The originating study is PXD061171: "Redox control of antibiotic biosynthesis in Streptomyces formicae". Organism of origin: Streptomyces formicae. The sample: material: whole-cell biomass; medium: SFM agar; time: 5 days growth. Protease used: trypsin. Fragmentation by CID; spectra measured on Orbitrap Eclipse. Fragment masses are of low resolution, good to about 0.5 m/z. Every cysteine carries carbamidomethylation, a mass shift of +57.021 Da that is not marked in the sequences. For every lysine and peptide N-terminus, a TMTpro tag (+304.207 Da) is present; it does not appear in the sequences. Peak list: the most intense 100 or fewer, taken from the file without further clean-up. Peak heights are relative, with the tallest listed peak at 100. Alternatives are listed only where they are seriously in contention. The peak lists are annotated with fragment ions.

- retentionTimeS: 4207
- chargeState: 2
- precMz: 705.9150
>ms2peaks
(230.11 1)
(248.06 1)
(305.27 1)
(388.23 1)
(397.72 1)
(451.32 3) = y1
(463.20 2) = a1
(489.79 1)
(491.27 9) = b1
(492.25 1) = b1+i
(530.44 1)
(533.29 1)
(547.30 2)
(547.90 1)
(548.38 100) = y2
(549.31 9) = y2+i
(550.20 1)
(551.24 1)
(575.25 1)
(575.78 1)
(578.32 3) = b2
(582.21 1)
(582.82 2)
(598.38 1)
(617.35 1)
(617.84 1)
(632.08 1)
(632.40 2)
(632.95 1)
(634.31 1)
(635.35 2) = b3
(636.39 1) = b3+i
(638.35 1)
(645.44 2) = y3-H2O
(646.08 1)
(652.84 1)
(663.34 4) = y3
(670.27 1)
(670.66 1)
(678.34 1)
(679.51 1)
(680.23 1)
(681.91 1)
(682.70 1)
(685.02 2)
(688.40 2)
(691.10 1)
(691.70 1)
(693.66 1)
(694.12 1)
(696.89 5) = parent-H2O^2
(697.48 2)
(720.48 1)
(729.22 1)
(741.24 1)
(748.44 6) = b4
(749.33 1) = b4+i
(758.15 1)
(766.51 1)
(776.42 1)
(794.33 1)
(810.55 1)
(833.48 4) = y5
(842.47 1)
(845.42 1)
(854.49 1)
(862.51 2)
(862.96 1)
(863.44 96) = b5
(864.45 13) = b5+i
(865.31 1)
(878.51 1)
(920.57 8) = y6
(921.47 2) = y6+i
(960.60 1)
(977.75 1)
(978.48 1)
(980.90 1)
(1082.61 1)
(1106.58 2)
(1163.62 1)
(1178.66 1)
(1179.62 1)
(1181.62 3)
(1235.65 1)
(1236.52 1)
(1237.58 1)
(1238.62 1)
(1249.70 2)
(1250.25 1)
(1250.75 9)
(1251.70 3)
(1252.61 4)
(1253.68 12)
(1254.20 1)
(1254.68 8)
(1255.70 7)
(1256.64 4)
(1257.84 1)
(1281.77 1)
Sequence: WSGLDPK (99%)
Modified residues: only the fixed ones
Formula: C53[13C]14H105N11[15N]4O17
Calculated mass: 1409.8164 Da
Precursor error: -0.7 ppm
Bond coverage: 6 of 6
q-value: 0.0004
Taxon: Streptomyces formicae
Order not fixed by the main ion series: none